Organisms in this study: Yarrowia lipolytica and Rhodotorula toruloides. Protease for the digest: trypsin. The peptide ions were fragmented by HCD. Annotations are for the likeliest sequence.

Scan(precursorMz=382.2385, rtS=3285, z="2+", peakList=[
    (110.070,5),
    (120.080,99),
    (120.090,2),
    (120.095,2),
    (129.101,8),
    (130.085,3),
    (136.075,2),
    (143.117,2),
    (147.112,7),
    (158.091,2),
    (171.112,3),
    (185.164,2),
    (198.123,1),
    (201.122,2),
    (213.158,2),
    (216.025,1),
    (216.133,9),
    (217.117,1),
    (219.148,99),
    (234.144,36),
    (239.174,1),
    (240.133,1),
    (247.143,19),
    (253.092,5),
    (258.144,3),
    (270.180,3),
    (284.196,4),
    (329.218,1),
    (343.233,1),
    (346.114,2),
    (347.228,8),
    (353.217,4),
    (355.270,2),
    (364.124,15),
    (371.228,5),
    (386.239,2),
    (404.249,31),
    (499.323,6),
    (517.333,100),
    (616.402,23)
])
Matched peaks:
m/z 517.333: y5
m/z 120.080: imm(F)
m/z 219.148: a2
m/z 234.144: y2
m/z 404.249: y4
m/z 616.402: y6
m/z 247.143: b2
m/z 216.133: y2-H2O
m/z 129.101: y1-H2O
m/z 347.228: y3
m/z 147.112: y1
m/z 499.323: y5-H2O
m/z 371.228: int. LGLS
m/z 284.196: int. LGL
m/z 171.112: int. LG
m/z 270.180: int. VLG
m/z 258.144: int. GLS
m/z 130.085: y1-NH3
m/z 185.164: int. VL-CO
m/z 201.122: int. LS
m/z 386.239: y4-H2O
m/z 213.158: int. VL
m/z 143.117: int. LG-CO
m/z 329.218: y3-H2O
m/z 240.133: int. GLS-H2O
m/z 217.117: y2-NH3
Candidate: FVLGLSK
Est. probability: 99%
Modifications: none | Chemical formula: C37H62N8O9 | Mass error: -2.0 ppm | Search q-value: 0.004